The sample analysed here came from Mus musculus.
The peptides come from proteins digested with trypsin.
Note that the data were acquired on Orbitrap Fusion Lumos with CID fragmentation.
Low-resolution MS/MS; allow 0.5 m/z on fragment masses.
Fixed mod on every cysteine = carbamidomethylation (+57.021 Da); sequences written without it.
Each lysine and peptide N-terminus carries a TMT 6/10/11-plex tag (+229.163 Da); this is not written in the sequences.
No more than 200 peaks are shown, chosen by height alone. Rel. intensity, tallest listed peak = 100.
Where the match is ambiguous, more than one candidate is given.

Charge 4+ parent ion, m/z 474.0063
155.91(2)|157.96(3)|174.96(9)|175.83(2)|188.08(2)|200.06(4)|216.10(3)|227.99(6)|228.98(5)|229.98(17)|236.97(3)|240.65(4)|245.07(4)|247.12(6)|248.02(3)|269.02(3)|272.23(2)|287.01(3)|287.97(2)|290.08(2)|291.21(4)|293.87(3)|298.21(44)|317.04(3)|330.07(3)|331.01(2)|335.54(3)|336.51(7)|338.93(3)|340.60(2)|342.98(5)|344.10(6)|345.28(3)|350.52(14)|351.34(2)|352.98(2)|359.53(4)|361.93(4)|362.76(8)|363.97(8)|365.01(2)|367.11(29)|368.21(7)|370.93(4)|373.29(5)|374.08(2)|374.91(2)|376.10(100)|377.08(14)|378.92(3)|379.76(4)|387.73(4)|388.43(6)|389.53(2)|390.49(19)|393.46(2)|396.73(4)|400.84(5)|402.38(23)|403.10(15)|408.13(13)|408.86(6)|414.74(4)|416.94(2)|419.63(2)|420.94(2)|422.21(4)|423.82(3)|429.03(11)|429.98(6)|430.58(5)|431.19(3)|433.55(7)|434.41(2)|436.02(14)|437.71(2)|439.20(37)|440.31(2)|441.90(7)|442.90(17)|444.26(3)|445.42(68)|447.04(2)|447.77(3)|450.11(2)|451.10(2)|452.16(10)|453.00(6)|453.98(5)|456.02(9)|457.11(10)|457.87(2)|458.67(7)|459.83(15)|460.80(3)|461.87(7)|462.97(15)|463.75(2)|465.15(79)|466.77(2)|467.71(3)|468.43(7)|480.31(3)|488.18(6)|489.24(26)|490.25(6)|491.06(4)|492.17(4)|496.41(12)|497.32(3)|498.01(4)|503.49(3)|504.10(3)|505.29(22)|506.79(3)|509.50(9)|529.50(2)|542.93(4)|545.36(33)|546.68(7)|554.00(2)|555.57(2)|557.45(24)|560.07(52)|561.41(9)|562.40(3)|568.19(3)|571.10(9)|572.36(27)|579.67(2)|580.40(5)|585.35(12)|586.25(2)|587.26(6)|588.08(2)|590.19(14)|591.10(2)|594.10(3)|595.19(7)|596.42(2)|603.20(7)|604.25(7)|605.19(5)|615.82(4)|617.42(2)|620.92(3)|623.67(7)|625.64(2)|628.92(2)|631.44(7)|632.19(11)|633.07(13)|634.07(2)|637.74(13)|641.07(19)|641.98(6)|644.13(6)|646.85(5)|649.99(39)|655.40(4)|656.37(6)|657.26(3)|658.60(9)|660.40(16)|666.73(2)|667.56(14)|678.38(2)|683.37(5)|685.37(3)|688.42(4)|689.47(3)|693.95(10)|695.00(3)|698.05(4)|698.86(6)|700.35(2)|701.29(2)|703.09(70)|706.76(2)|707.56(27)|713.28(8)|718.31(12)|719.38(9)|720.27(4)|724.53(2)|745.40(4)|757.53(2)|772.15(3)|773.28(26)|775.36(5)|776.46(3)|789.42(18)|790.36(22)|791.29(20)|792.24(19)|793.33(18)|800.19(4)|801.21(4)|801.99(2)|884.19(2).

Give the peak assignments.
y1 = 376.10, y2 = 489.24, y4 = 688.42, y5 = 775.36, y7²⁺ = 505.29, y8²⁺ = 585.35, y9²⁺ = 649.99, y10²⁺ = 707.56, b1 = 367.11, b3 = 595.19, b3²⁺ = 298.21, b4²⁺ = 362.76, b9²⁺ = 667.56, b9³⁺ = 445.42, b10²⁺ = 703.09, a2 = 452.16, y3 or b7²⁺ = 560.07, b1 13C = 368.21, y1 13C = 377.08, y2 13C = 490.25, y5 13C = 776.46

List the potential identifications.
HLDECPHSQALK 0.99

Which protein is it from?
Anterior gradient protein 2 homolog (Agr2, O88312), residues 77 to 88.

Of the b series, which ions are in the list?
b1, b3, b4, b9 and b10.

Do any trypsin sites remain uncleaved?
No missed sites.